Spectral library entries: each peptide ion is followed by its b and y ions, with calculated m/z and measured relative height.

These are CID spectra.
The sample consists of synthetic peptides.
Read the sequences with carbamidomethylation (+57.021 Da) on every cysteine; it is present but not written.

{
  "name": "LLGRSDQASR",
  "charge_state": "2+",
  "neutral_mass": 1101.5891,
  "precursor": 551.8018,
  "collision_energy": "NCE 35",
  "mass_to_charge": [175.119, 227.175, 262.151, 333.188, 385.711, 410.207, 421.230, 438.718, 440.298, 461.247, 464.746, 495.260, 527.330, 576.274, 642.357, 663.306, 770.416, 819.407, 841.453, 928.485, 989.512],
  "I": [8, 4, 2, 3, 1, 2, 1, 5, 6, 77, 3, 9, 6, 4, 100, 17, 6, 4, 16, 17, 2],
  "assignment": ["y1", "b2", "y2", "y3", "b7++", "y7++", "b8++", "y8++", "b4", "y4", "b9++", "y9++", "b5", "y5", "b6", "y6", "b7", "y7", "b8", "b9", "y9"]
}

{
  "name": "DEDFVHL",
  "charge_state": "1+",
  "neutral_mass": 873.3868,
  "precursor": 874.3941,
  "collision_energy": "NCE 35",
  "mass_to_charge": [269.161, 360.104, 368.229, 507.172, 515.298, 606.241, 630.325, 743.299, 759.367],
  "I": [25, 8, 7, 9, 14, 16, 21, 100, 25],
  "assignment": ["y2", "b3", "y3", "b4", "y4", "b5", "y5", "b6", "y6"]
}

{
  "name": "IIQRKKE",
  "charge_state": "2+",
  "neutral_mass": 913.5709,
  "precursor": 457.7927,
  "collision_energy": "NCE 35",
  "mass_to_charge": [148.060, 276.155, 344.709, 384.266, 401.251, 404.250, 511.335, 560.352, 639.430, 688.410, 801.494],
  "I": [2, 13, 5, 100, 16, 1, 5, 5, 25, 15, 4],
  "assignment": ["y1", "y2", "y5++", "b6++", "y6++", "y3", "b4", "y4", "b5", "y5", "y6"]
}